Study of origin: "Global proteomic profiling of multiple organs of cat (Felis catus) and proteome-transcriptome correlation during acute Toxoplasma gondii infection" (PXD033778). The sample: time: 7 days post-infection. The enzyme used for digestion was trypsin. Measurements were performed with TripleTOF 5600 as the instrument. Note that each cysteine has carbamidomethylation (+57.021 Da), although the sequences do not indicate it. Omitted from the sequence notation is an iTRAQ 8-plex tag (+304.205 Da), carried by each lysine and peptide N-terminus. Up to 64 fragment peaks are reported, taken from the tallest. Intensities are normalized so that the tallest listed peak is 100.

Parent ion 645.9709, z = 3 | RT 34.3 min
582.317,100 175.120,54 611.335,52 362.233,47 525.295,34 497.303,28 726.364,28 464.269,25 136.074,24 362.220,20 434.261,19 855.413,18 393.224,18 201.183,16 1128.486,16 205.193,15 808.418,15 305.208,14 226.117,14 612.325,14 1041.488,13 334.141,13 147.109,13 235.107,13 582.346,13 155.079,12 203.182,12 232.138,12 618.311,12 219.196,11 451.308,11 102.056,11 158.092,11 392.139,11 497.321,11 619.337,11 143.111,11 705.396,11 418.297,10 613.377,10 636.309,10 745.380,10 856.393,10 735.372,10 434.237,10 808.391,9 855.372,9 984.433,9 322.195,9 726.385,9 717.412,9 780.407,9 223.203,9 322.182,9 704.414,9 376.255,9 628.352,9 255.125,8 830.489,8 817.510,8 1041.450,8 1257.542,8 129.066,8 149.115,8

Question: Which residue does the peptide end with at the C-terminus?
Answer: Arginine (R).

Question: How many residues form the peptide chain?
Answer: Residues: 15.

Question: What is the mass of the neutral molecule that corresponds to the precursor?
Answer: 1934.891 Da = 3 × (m/z − 1.00728).

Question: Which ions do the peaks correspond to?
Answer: immonium E = 102.056; immonium Y = 136.074; y1-NH3+ = 158.092; y1+ = 175.120; y2+ = 322.182; int DFA = 334.141; b1+ = 362.233; y3+ = 393.224; y4+ = 464.269; a2+ = 497.303; b2+ = 525.295; b3+ = 582.317; y5+ = 611.335; y6+ = 726.364; b5+ = 808.418; y7+ = 855.413; y8+ = 984.433; y9+ = 1041.450; y10+ = 1128.486; y11+ = 1257.542

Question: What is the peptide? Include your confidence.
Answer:
1) GYGPESGEEDFAAFR: near certain

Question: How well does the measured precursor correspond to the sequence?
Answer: Expected m/z 645.9724; deviation -2.3 ppm.